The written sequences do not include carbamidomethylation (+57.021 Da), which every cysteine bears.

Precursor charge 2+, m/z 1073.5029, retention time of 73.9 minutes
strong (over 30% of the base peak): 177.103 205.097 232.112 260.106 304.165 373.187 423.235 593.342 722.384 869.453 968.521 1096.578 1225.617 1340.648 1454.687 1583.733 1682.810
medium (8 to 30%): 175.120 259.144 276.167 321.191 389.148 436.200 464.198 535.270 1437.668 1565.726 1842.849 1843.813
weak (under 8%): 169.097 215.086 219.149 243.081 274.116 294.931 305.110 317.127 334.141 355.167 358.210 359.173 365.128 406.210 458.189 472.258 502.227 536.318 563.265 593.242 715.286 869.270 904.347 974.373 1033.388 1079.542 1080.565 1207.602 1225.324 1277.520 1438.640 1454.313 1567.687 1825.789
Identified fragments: y(1) (175.120), a(2) (177.103), b(2) (205.097), internal VC-CO (232.112), y(2)-NH3 (259.144), internal VC (260.106), y(2) (276.167), b(3) (304.165), internal FEG (334.141), internal VCV (359.173), internal CVE (389.148), y(3)-NH3 (406.210), y(3) (423.235), a(4) (436.200), internal VEND (458.189), b(4) (464.198), a(5) (535.270), y(4) (536.318), b(5) (563.265), y(5) (593.342), y(6) (722.384), y(7) (869.453), b(8)-NH3 (904.347), y(8) (968.521), b(9)-NH3 (1033.388), y(9) (1096.578), y(10)-H2O (1207.602), y(10) (1225.617), y(11) (1340.648), y(12)-NH3 (1437.668), y(12) (1454.687), y(13)-H2O (1565.726), y(13) (1583.733), y(14) (1682.810), y(15) (1842.849)
Proposed sequence: GFVCVENDEQVFEGIFTR
Confidence: 99%
Modifications: only the fixed ones; Chemical formula: C95H140N24O31S; Backbone bonds with an ion: 16 of 17; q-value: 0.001; Protein: Cyclic di-AMP receptor B (darB, O31698); Protein's organism: Bacillus subtilis; Precursor neutral mass: 2144.991 Da; Peptide ends: one end was not made by the enzyme; Residues whose order the peaks leave open: G1-F2

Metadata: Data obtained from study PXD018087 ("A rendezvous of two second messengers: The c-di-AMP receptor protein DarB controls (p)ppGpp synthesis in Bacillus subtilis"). Material from Bacillus subtilis subsp. subtilis str. 168 was analysed. Recorded for this sample: strain: 168; material: affinity pull-down eluate; extract: SDS-PAGE gel band, in-gel trypsin digest. Protease for the digest: trypsin. Precursors were fragmented using HCD.